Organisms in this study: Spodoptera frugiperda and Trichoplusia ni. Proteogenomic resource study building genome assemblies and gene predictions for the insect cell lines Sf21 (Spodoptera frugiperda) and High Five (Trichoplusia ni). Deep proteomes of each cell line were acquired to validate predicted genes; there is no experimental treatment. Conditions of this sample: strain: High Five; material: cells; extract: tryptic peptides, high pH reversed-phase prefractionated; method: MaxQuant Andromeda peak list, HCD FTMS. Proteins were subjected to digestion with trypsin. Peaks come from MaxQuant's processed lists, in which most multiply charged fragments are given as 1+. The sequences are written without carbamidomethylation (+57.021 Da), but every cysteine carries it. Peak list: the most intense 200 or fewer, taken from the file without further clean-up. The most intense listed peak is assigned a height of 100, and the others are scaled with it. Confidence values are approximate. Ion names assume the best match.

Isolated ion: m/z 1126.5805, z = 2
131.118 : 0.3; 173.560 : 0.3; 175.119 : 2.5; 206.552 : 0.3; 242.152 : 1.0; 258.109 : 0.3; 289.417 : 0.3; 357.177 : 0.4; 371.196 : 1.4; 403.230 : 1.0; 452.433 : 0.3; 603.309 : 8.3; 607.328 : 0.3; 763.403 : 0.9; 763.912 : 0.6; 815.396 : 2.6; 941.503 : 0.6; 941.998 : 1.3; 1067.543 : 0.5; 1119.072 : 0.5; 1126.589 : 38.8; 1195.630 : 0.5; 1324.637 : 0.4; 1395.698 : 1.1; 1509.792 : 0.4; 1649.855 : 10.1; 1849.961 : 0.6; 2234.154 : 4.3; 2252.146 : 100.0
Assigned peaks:
| m/z | ion |
|---|---|
| 175.119 | y1+ |
| 242.152 | b2+ |
| 357.177 | QEV internal |
| 371.196 | b3+ |
| 403.230 | y3+ |
| 603.309 | y5+ |
| 763.403 | y13++ |
| 815.396 | y7+ |
| 941.503 | y16++ |
| 941.998 | y16++ 13C |
| 1067.543 | y9-NH3+ |
| 1126.589 | parent++ |
| 1195.630 | y10-NH3+ |
| 1324.637 | y11-NH3+ |
| 1395.698 | y12-NH3+ |
| 1649.855 | b14+ |
| 1849.961 | b16+ |
Likeliest peptide: LQEVQELAEQLRPDAEVER
Probability: 90%
Calculated monoisotopic mass: 2251.1444 Da | Error: +0.9 ppm | Intensity explained: 40% | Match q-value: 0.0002 | Organism: Trichoplusia ni | Measured neutral mass: 2251.146 Da | Residues whose order the peaks leave open: L1-Q2, V4-E6, L7-R12, P13-D14, A15-E16, V17-E18